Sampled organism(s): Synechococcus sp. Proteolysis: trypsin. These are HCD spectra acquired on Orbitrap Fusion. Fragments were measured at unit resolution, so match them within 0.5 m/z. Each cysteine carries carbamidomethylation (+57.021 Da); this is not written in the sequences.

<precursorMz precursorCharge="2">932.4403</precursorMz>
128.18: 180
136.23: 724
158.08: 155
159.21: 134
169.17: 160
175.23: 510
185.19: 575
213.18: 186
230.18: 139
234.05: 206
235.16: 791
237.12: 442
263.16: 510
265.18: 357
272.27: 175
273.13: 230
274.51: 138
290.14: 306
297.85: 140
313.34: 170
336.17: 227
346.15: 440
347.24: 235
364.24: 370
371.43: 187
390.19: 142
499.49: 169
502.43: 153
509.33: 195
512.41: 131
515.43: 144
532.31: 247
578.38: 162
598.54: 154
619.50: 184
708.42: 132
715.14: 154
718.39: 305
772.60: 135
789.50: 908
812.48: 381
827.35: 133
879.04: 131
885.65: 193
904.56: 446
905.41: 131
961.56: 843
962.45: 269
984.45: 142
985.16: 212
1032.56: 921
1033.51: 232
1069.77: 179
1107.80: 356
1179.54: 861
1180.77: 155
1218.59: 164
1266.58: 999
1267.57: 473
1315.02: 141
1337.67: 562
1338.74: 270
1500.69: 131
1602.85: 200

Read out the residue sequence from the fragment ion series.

The precursor is at m/z 932.4403, its charge is 2+, and its neutral mass is 1862.866 Da.

From a start of water plus a proton (19.018), the y ions read from the C-terminal end:
y1 175.23: +156.21 = R
y2 290.14: +114.91 = D
y4 532.31: +242.17 = a gap, perhaps E + L/I, or K/Q + N
y ion 718.39: +186.08 = a gap, perhaps W, or A + D, or E + G, or S + V
y ion 789.50: +71.11 = A
y ion 904.56: +115.06 = D
y ion 961.56: +57.00 = G
y ion 1032.56: +71.00 = A
y ion 1179.54: +146.98 = F
y ion 1266.58: +87.04 = S
y ion 1337.67: +71.09 = A
y ion 1500.69: +163.02 = Y
The gap from the last y ion to the whole peptide (MH+) is 363.18, which corresponds to an unresolved gap

Here is the b series, read from the N-terminus and starting from a proton (1.007):
b2 263.16: +262.15 = a gap, perhaps D + F, or D + M(+15.99), or M + M, or V + Y
b3 364.24: +101.08 = T

What the steps support is [gap 262.15]TYASFAGDA[gap 186.08][gap 242.17]DR; they leave the rest open.

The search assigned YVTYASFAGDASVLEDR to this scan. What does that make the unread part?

The gap of 262.15 is YV, calculated 262.132.
The gap of 186.08 is SV, calculated 186.100.
The gap of 242.17 is LE, calculated 242.127.
Peptide mass: 1862.869 Da (calculated).

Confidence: almost certain, 99%
Peak assignments: 158.08 is y_1-NH3, 175.23 is y_1, 235.16 is a_2, 263.16 is b_2, 273.13 is y_2-NH3, 290.14 is y_2, 336.17 is a_3, 346.15 is b_3-H2O, 364.24 is b_3, 509.33 is b_4-H2O, 532.31 is y_4, 718.39 is y_6, 789.50 is y_7, 904.56 is y_8, 905.41 is y_8 isotope, 961.56 is y_9, 962.45 is y_9 isotope, 1032.56 is y_10, 1033.51 is y_10 isotope, 1179.54 is y_11, 1266.58 is y_12, 1267.57 is y_12 isotope, 1337.67 is y_13, 1338.74 is y_13 isotope, 1500.69 is y_14